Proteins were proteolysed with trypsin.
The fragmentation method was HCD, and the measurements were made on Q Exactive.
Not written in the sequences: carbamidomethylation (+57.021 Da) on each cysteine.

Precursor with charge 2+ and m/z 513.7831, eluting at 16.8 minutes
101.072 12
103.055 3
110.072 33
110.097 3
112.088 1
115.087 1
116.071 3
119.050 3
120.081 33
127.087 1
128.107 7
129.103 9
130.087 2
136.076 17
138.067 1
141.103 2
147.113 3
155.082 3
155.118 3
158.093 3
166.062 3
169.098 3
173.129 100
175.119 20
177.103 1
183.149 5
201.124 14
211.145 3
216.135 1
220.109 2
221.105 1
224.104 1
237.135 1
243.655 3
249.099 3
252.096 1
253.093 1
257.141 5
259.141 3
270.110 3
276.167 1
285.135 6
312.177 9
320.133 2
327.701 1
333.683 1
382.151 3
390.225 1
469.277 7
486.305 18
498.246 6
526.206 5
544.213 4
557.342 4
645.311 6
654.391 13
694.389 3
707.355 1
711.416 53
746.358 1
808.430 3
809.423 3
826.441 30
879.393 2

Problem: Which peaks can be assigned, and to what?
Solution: y1 +R 175.119; y2 +T 276.167; y4 +PL 486.305; y5 +A 557.342; y6 +P 654.391; y6^2+ 327.701; y7 +G 711.416; y8 +D 826.441; b2 +TV 201.124; y1-NH3 158.093; y2-NH3 259.141; y4-NH3 469.277; y7-NH3 694.389; y8-H2O 808.430; y8-NH3 809.423; a2 173.129; internal-GP-CO 127.087; internal-PA-CO 141.103; internal-GP 155.082; internal-PA 169.098; internal-PL-CO 183.149; internal-PL 211.145; internal-DGP 270.110; immonium R-NH3 112.088

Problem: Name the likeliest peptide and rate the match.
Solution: TVDGPAPLTR (prob. 99%)
Likely co-fragmented peptide: HFDGSYSTFGEHR/3 at m/z 513.89, with b2 285.135; y2 312.177; y4 498.246; b5 544.213; y5 645.311; y6 746.358